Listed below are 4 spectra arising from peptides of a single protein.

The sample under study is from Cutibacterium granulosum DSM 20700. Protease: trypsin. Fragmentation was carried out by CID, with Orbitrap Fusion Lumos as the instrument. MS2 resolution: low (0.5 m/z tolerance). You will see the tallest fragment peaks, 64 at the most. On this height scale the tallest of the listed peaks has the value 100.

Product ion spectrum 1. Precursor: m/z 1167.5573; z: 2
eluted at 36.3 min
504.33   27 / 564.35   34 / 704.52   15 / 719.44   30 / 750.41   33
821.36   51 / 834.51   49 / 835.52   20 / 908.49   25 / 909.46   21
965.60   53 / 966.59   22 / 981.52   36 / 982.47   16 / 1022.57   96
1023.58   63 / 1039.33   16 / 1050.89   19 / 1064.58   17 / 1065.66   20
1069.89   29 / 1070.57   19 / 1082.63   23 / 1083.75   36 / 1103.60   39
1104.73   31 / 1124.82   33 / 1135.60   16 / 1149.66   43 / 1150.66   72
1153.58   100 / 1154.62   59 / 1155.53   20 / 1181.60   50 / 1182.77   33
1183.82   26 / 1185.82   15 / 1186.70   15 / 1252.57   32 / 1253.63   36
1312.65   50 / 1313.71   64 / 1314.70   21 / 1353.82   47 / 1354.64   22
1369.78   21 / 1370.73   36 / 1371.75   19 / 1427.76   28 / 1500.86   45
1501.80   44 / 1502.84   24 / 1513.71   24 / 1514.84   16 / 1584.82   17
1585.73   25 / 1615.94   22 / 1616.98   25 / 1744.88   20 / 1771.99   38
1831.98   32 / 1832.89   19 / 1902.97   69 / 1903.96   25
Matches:
- PVHVASQDFTVMGGSAGETQSTK	99%
Fragment annotation: 504.33 -> b5, 564.35 -> y5, 719.44 -> b7, 750.41 -> y7, 821.36 -> y8, 834.51 -> b8, 835.52 -> b8 iso1, 908.49 -> y9, 965.60 -> y10, 966.59 -> y10 iso1, 981.52 -> b9, 982.47 -> b9 iso1, 1022.57 -> y11, 1023.58 -> y11 iso1, 1064.58 -> b10-H2O, 1065.66 -> b10-NH3, 1069.89 -> y21^2+, 1082.63 -> b10, 1135.60 -> y12-H2O, 1153.58 -> y12, 1154.62 -> y12 iso1, 1181.60 -> b11, 1182.77 -> b11 iso1, 1252.57 -> y13, 1312.65 -> b12, 1353.82 -> y14, 1354.64 -> y14 iso1, 1369.78 -> b13, 1500.86 -> y15, 1501.80 -> y15 iso1, 1513.71 -> b15, 1514.84 -> b15 iso1, 1584.82 -> b16, 1615.94 -> y16, 1616.98 -> y16 iso1

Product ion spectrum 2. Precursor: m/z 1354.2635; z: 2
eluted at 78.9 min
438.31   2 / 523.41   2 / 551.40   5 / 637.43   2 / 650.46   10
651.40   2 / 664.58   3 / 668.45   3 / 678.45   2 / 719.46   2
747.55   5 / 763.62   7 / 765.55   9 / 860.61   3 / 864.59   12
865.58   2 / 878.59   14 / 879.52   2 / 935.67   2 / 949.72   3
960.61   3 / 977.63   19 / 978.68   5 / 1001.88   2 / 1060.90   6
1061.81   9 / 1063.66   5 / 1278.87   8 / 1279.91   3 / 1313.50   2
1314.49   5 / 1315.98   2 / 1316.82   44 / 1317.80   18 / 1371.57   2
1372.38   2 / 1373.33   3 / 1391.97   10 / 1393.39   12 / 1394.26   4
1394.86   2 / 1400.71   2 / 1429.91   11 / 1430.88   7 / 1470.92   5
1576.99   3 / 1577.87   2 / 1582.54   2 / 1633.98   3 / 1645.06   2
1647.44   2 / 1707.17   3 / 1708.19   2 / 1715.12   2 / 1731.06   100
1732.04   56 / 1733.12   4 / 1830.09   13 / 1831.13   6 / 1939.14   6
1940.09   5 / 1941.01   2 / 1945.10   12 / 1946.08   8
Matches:
- IPLVQLVDVPGFLPGVQQEYGGIIR	98%
Fragment annotation: 551.40 -> b5, 664.58 -> b6, 678.45 -> y6, 763.62 -> b7, 860.61 -> b8-H2O, 878.59 -> b8, 879.52 -> b8 iso1, 935.67 -> y8, 949.72 -> a9, 960.61 -> b9-NH3, 977.63 -> b9, 978.68 -> b9 iso1, 1063.66 -> y9, 1278.87 -> b12, 1279.91 -> b12 iso1, 1316.82 -> y12, 1317.80 -> y12 iso1, 1391.97 -> b13, 1429.91 -> y13, 1430.88 -> y13 iso1, 1470.92 -> b14-H2O, 1576.99 -> y14, 1577.87 -> y14 iso1, 1633.98 -> y15, 1645.06 -> b16, 1731.06 -> y16, 1732.04 -> y16 iso1, 1830.09 -> y17, 1831.13 -> y17 iso1, 1945.10 -> y18, 1946.08 -> y18 iso1

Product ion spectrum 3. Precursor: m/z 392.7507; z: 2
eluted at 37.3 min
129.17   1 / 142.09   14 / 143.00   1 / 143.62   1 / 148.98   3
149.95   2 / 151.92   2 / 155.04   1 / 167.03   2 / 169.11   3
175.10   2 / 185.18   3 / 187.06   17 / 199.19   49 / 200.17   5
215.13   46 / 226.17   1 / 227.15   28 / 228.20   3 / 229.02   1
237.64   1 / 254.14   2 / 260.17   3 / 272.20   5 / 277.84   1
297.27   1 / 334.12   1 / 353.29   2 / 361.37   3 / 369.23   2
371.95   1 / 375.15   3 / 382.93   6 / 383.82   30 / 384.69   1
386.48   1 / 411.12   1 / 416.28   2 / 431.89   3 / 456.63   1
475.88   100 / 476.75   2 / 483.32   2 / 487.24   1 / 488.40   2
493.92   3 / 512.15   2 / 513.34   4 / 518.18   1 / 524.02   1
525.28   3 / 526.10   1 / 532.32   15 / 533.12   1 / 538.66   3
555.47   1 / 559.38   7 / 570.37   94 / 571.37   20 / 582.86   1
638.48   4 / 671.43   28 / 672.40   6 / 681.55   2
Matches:
- ITGPGVIK	99%
Fragment annotation: 187.06 -> a2, 215.13 -> b2, 254.14 -> b3-H2O, 260.17 -> y2, 272.20 -> b3, 383.82 -> parent-H2O^2+, 416.28 -> y4, 513.34 -> y5, 525.28 -> b6, 570.37 -> y6, 571.37 -> y6 iso1, 638.48 -> b7, 671.43 -> y7, 672.40 -> y7 iso1

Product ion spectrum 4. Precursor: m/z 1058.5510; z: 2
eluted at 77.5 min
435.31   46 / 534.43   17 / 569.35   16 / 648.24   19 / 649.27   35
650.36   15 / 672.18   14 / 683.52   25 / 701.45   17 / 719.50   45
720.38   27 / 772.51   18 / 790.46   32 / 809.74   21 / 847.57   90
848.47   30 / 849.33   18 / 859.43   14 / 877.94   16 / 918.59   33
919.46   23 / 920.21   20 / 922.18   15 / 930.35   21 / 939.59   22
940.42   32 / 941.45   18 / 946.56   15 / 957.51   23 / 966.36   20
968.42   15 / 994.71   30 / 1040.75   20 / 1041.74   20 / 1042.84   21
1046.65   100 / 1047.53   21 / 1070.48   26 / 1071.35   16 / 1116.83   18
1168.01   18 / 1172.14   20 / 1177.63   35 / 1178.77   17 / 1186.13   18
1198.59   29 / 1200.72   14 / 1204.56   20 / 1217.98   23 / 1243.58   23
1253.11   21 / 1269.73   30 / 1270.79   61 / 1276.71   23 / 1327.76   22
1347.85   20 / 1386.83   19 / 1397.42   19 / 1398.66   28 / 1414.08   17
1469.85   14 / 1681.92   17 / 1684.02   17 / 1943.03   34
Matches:
- AWPTAEIAVMGAAGAANVIFR	99%
Fragment annotation: 435.31 -> y3, 534.43 -> y4, 701.45 -> y6-H2O, 719.50 -> y6, 720.38 -> y6 iso1, 772.51 -> y7-H2O, 790.46 -> y7, 847.57 -> y8, 848.47 -> y8 iso1, 918.59 -> y9, 919.46 -> y9 iso1, 939.59 -> b9, 1046.65 -> y11, 1047.53 -> y11 iso1, 1070.48 -> b10, 1071.35 -> b10 iso1, 1177.63 -> y12, 1178.77 -> y12 iso1, 1198.59 -> b12, 1269.73 -> b13, 1276.71 -> y13, 1347.85 -> y14, 1681.92 -> b18

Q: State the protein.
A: Methylmalonyl-CoA carboxyltransferase (H641_04588, U1EZ43).

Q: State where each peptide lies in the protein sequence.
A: PVHVASQDFTVMGGSAGETQSTK (97-119), ITGPGVIK (203-210), IPLVQLVDVPGFLPGVQQEYGGIIR (363-387), AWPTAEIAVMGAAGAANVIFR (431-451).

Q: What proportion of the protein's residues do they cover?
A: In residues: 77 of 524, or 15%.